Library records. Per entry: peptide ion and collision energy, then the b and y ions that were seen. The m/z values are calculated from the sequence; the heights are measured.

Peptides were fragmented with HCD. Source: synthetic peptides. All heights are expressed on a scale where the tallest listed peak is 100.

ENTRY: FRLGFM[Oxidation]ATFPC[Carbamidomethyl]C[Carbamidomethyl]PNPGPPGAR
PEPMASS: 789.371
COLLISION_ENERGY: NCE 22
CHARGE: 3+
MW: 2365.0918
mass | norm. int. | Annotation
---: | ---: | ---:
249.145 | 6 | y5²⁺
326.182 | 42 | y7²⁺
431.730 | 44 | y9²⁺
470.739 | 13 | b8²⁺
497.283 | 20 | y5
511.745 | 11 | y10²⁺
544.273 | 13 | b9²⁺
554.305 | 11 | y6
640.287 | 100 | y12²⁺
651.357 | 61 | y7
672.815 | 4 | b11²⁺
713.821 | 19 | y13²⁺
752.830 | 28 | b12²⁺
765.400 | 6 | y8
768.386 | 15 | b6
839.423 | 7 | b7
858.378 | 17 | b14²⁺
862.453 | 70 | y9
935.415 | 12 | b16²⁺
940.471 | 19 | b8
1022.484 | 13 | y10
1087.539 | 60 | b9
1279.567 | 38 | y12
1344.623 | 8 | b11
1504.653 | 17 | b12
//

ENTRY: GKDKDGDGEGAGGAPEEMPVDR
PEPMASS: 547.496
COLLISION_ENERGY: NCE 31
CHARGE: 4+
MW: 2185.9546
mass | norm. int. | Annotation
---: | ---: | ---:
175.119 | 16 | y1
186.124 | 4 | b2
243.637 | 29 | y4²⁺
290.146 | 3 | y2
301.151 | 3 | b3
309.157 | 3 | y5²⁺
389.214 | 9 | y3
480.207 | 2 | b10²⁺
486.267 | 100 | y4
486.726 | 25 | y8²⁺
515.725 | 4 | b11²⁺
522.245 | 2 | y9²⁺
572.747 | 14 | b13²⁺
608.265 | 37 | b14²⁺
617.308 | 22 | y5
716.321 | 3 | b7
721.313 | 15 | b16²⁺
746.350 | 24 | y6
785.834 | 16 | b17²⁺
875.393 | 10 | y7
902.385 | 3 | b9
959.406 | 2 | b10
972.445 | 4 | y8
1030.444 | 4 | b11
1087.465 | 2 | b12
1215.524 | 12 | b14
//

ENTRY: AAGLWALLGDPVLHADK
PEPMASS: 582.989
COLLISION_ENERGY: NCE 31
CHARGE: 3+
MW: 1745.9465
mass | norm. int. | Annotation
---: | ---: | ---:
143.081 | 33 | b2
147.113 | 6 | y1
200.103 | 53 | b3
262.140 | 6 | y2
313.187 | 20 | b4
333.177 | 14 | y3
390.224 | 43 | y7²⁺
447.738 | 6 | y8²⁺
470.236 | 25 | y4
476.248 | 19 | y9²⁺
499.266 | 18 | b5
532.790 | 32 | y10²⁺
570.303 | 14 | b6
583.320 | 69 | y5
589.332 | 25 | y11²⁺
624.851 | 27 | y12²⁺
683.388 | 14 | b7
717.891 | 28 | y13²⁺
779.441 | 76 | y7
802.943 | 18 | y15²⁺
838.462 | 8 | y16²⁺
894.468 | 12 | y8
951.489 | 100 | y9
1064.573 | 40 | y10
1065.573 | 28 | b11
1177.658 | 21 | y11
1248.695 | 10 | y12
//

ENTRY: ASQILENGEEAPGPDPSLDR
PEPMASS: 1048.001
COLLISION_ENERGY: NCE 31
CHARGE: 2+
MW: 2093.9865
mass | norm. int. | Annotation
---: | ---: | ---:
175.119 | 10 | y1
287.135 | 24 | b3
400.219 | 22 | b4
513.303 | 8 | b5
587.315 | 95 | y5
642.346 | 7 | b6
799.394 | 8 | y7
856.416 | 6 | y8
953.469 | 100 | y9
1024.506 | 23 | y10
1153.548 | 14 | y11
1339.612 | 20 | y13
1453.655 | 24 | y14
1582.698 | 16 | y15
1695.782 | 12 | y16
//

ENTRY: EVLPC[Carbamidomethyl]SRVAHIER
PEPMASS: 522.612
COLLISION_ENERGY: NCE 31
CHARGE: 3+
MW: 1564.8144
mass | norm. int. | Annotation
---: | ---: | ---:
175.119 | 6 | y1
229.118 | 11 | b2
277.656 | 1 | y4²⁺
304.162 | 1 | y2
342.202 | 1 | b3
417.246 | 1 | y3
440.759 | 1 | y7²⁺
471.247 | 1 | b8²⁺
484.275 | 3 | y8²⁺
554.305 | 2 | y4
564.291 | 9 | y9²⁺
612.817 | 100 | y10²⁺
625.342 | 1 | y5
669.359 | 29 | y11²⁺
696.359 | 1 | b12²⁺
718.893 | 1 | y12²⁺
724.410 | 1 | y6
//

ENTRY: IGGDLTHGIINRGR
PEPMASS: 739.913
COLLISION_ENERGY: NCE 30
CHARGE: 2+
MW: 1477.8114
mass | norm. int. | Annotation
---: | ---: | ---:
175.119 | 16 | y1
232.140 | 4 | y2
343.161 | 6 | b4
461.770 | 14 | y8²⁺
502.284 | 3 | y4
512.294 | 9 | y9²⁺
557.293 | 3 | b6
568.836 | 100 | y10²⁺
615.369 | 3 | y5
626.349 | 4 | y11²⁺
654.860 | 7 | y12²⁺
683.371 | 8 | y13²⁺
694.352 | 7 | b7
785.474 | 9 | y7
864.457 | 4 | b9
922.533 | 6 | y8
977.541 | 4 | b10
1023.581 | 3 | y9
//

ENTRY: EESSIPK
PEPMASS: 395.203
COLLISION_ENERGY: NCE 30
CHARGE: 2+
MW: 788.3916
mass | norm. int. | Annotation
---: | ---: | ---:
147.113 | 19 | y1
244.166 | 100 | y2
259.092 | 2 | b2
266.160 | 3 | y5²⁺
357.250 | 8 | y3
444.282 | 7 | y4
531.314 | 29 | y5
660.356 | 3 | y6
//

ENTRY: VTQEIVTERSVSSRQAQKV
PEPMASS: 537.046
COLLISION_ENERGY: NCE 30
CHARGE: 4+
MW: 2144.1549
mass | norm. int. | Annotation
---: | ---: | ---:
118.086 | 11 | y1
201.123 | 46 | b2
246.181 | 10 | y2
329.182 | 2 | b3
452.254 | 2 | y8²⁺
458.225 | 5 | b4
492.602 | 25 | y13³⁺
525.625 | 36 | y14³⁺
528.788 | 4 | b9²⁺
563.320 | 45 | y15³⁺
606.334 | 82 | y16³⁺
634.001 | 3 | b17³⁺
649.020 | 96 | y17³⁺
665.354 | 10 | b12²⁺
676.699 | 12 | b18³⁺
682.703 | 100 | y18³⁺
738.400 | 20 | y13²⁺
786.921 | 6 | b14²⁺
787.934 | 32 | y14²⁺
844.476 | 29 | y15²⁺
850.950 | 12 | b15²⁺
903.501 | 3 | y8
908.997 | 31 | y16²⁺
//

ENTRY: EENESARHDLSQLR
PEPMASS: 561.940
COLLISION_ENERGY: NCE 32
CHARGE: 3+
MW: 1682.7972
mass | norm. int. | Annotation
---: | ---: | ---:
175.119 | 10 | y1
259.092 | 8 | b2
416.262 | 3 | y3
434.735 | 3 | y7²⁺
503.294 | 26 | y4
512.786 | 12 | y8²⁺
548.305 | 23 | y9²⁺
591.821 | 75 | y10²⁺
616.378 | 27 | y5
656.342 | 39 | y11²⁺
713.363 | 100 | y12²⁺
731.405 | 20 | y6
777.885 | 14 | y13²⁺
868.464 | 2 | y7
//

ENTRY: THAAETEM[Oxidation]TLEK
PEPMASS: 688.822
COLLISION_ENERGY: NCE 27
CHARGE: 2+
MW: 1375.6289
mass | norm. int. | Annotation
---: | ---: | ---:
147.113 | 6 | y1
239.114 | 100 | b2
276.155 | 6 | y2
310.151 | 42 | b3
381.188 | 14 | b4
389.239 | 3 | y3
444.182 | 1 | b8²⁺
490.287 | 3 | y4
494.706 | 2 | b9²⁺
510.231 | 11 | b5
551.248 | 1 | b10²⁺
611.278 | 3 | b6
615.769 | 1 | b11²⁺
637.323 | 3 | y5
638.298 | 30 | y11²⁺
740.321 | 3 | b7
766.365 | 4 | y6
867.413 | 14 | y7
887.356 | 2 | b8
988.404 | 3 | b9
996.455 | 15 | y8
1067.493 | 33 | y9
1101.488 | 3 | b10
1138.530 | 80 | y10
1230.531 | 6 | b11
//

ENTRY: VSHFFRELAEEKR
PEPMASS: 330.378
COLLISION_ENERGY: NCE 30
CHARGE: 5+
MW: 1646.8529
mass | norm. int. | Annotation
---: | ---: | ---:
152.111 | 5 | y2²⁺
162.587 | 2 | b3²⁺
175.119 | 100 | y1
216.632 | 12 | y3²⁺
303.214 | 71 | y2
316.672 | 9 | y5²⁺
393.216 | 11 | y9³⁺
432.257 | 41 | y3
437.735 | 6 | y7²⁺
442.238 | 26 | y10³⁺
487.925 | 12 | y11³⁺
544.288 | 4 | b9²⁺
561.299 | 33 | y4
589.320 | 44 | y9²⁺
632.336 | 21 | y5
662.854 | 13 | y10²⁺
745.420 | 3 | y6
874.463 | 3 | y7
//

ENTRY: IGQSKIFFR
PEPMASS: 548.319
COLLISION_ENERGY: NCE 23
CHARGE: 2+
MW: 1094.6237
mass | norm. int. | Annotation
---: | ---: | ---:
171.113 | 5 | b2
175.119 | 10 | y1
299.171 | 13 | b3
322.187 | 6 | y2
386.203 | 9 | b4
399.237 | 4 | y6²⁺
463.266 | 32 | y7²⁺
469.256 | 22 | y3
491.777 | 100 | y8²⁺
514.298 | 11 | b5
582.340 | 37 | y4
627.382 | 12 | b6
710.435 | 17 | y5
774.451 | 4 | b7
797.467 | 41 | y6
925.525 | 5 | y7
982.547 | 10 | y8
//